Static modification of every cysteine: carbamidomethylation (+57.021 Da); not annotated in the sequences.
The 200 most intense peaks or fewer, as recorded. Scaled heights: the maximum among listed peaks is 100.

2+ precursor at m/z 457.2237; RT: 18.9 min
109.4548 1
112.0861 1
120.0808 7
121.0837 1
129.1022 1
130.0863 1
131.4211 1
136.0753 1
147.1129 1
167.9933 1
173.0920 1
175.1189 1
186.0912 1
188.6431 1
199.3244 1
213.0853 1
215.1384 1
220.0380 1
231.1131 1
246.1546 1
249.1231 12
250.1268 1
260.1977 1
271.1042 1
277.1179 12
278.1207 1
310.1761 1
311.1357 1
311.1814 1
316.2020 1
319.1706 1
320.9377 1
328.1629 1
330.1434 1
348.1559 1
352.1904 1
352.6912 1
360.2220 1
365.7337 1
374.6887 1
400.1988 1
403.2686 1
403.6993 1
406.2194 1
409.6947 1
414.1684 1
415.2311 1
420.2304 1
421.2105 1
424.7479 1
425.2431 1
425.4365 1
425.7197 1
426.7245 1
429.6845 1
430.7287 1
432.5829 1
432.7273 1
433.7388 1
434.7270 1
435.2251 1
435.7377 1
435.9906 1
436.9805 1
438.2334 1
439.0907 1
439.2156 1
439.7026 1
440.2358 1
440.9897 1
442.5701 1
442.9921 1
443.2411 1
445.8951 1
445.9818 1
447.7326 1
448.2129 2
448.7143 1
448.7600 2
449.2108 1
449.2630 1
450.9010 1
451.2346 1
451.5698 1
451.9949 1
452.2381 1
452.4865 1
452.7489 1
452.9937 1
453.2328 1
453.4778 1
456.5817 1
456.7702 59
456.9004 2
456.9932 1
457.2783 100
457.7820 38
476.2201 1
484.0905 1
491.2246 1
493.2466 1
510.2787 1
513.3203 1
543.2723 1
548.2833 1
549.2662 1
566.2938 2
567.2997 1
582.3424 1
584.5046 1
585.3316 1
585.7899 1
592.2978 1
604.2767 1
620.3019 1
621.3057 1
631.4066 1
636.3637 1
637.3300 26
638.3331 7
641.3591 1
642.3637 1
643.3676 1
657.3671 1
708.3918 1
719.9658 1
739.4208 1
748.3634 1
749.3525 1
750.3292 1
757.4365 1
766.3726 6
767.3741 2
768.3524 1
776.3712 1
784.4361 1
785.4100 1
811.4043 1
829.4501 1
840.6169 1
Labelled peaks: y1 = 147.1129 | y2 = 310.1761 | y3 = 438.2334 | y4 = 566.2938 | y5 = 637.3300 | y5^2 = 319.1706 | y6 = 766.3726 | b2 = 277.1179 | b3 = 348.1559 | b5 = 604.2767 | y1-H2O = 129.1022 | y1-NH3 = 130.0863 | y3-NH3 = 421.2105 | y4-H2O = 548.2833 | y4-NH3 = 549.2662 | y5-NH3 = 620.3019 | y6-H2O = 748.3634 | y6-NH3 = 749.3525 | y6-H2O^2 = 374.6887 | b3-H2O = 330.1434 | a2 = 249.1231 | int AQQ = 328.1629 | int AQQY = 491.2246 | immonium F = 120.0808 | immonium Y = 136.0753 | immonium F 13C = 121.0837 | a2 13C = 250.1268 | b2 13C = 278.1207 | y2 13C = 311.1814 | y4 13C = 567.2997 | y5-NH3 13C = 621.3057 | y5 13C = 638.3331 | y6 13C = 767.3741
Peptide call: FEAQQYK
Probability: 0.99
Elemental formula: C42H60N10O13
Precursor mass error: -1.4 ppm
Matched intensity: 28%
Backbone bonds with an ion: 6 of 6
Neutral mass: 912.433 Da
Order taken from the database: none

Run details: Fragmentation = HCD. Material: synthetic peptides.